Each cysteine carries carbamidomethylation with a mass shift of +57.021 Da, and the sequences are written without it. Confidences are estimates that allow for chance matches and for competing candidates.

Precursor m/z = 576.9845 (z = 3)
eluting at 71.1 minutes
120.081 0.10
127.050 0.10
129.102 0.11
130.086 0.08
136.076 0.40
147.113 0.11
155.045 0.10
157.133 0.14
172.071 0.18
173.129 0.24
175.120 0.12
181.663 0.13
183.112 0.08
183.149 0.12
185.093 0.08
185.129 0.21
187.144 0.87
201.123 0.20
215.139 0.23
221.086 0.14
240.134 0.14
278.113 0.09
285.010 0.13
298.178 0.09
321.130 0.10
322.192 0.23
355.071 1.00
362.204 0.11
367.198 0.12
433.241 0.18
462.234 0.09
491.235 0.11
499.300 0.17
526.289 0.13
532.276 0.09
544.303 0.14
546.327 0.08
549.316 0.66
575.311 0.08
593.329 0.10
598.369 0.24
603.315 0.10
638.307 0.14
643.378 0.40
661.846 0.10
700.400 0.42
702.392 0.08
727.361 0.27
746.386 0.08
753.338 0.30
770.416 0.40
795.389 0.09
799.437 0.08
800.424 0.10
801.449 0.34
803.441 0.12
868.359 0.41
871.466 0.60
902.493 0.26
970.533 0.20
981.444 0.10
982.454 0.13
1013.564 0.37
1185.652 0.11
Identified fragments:
y1 +K: 147.11
y4 +GSA: 362.20
y5 +A: 433.24
y6 +I: 546.33
y7 +P: 643.38
y7^2: 322.19
y8 +G: 700.40
y9 +T: 801.45
y10 +T: 902.49
y13 +PSV: 1185.65
y13^2: 593.33
b2 +TI: 215.14
b5 +TVE: 544.30
y1-H2O: 129.10
y1-NH3: 130.09
y2-NH3: 201.12
b3-H2O: 298.18
b5-H2O: 526.29
a2: 187.14
Top hit: TITVEPSVTTGPIAGSAK
Conf.: high, 99%
Runners-up: none
Elemental formula: C75H129N19O27 | Calculated mass: 1727.9305 Da | Intensity explained: 32% | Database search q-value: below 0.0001 | Protein's organism: Mycobacterium tuberculosis | Order not shown by the fragments: T1-I2, T3-E5, P6-V8, G15-A17
Another precursor seems to contribute: LAVTGDVPNLR, 2+, precursor 577.83. Ions: y1 175.12, b2 185.13, y4 499.30, y5 598.37, y7 770.42, y8 871.47, y9 970.53

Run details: The sample material stems from Mycobacterium tuberculosis H37Rv. Digestion protease: trypsin. Acquisition instrument: Orbitrap Eclipse.